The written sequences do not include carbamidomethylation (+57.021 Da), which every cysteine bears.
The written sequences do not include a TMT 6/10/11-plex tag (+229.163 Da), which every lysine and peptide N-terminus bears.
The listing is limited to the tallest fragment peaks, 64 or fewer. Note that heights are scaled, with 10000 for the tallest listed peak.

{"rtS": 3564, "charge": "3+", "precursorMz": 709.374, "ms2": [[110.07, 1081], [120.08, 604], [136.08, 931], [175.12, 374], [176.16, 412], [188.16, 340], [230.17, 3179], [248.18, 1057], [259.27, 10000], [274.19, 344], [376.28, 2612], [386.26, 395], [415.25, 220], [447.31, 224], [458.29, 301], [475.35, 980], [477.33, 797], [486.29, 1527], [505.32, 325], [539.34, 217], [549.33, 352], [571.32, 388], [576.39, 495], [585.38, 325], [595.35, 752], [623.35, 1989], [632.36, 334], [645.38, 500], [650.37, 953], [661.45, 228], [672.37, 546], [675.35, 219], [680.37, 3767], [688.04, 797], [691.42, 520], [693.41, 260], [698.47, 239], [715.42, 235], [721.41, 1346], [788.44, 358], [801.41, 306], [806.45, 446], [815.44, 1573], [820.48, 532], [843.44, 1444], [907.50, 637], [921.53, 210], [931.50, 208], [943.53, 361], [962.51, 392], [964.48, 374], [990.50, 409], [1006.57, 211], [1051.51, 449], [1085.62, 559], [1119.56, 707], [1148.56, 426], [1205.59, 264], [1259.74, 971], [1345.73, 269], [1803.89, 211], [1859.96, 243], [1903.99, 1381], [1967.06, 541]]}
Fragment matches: y1 +R at 175.12 | y2 +V at 274.19 | y5 +PAE at 571.32 | y6 +T at 672.37 | y7 +E at 801.41 | y8 +Y at 964.48 | y9 +S at 1051.51 | y10 +P at 1148.56 | y11 +G at 1205.59 | b2 +GV at 386.26 | b3 +Y at 549.33 | b4 +T at 650.37 | b5 +A at 721.41 | b6 +V at 820.48 | b7 +T at 921.53 | b4-H2O at 632.36 | a5 at 693.41 | immonium Y at 136.08 | cleaved tag at 230.17
Candidates, best first:
#1 GVYTAVTGPSYETPAEVR [99%]
Molecular formula: C92[13C]4H149N22[15N]O31
Calculated mass: 2125.0894 Da
Backbone bonds with an ion: 14 of 17
From protein: Purine nucleoside phosphorylase 1 (punA, P46354)
Observed mass: 2125.100 Da
Order not shown by the fragments: G1-V2, P14-E16

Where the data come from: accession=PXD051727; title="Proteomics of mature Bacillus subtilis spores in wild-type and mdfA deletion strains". The sample material stems from Bacillus subtilis PY79. The sample: strain: PY79; material: mature spores; extract: high pH reversed-phase peptide fraction; fraction: 3. Protein cleavage by trypsin. Recorded on Orbitrap Fusion.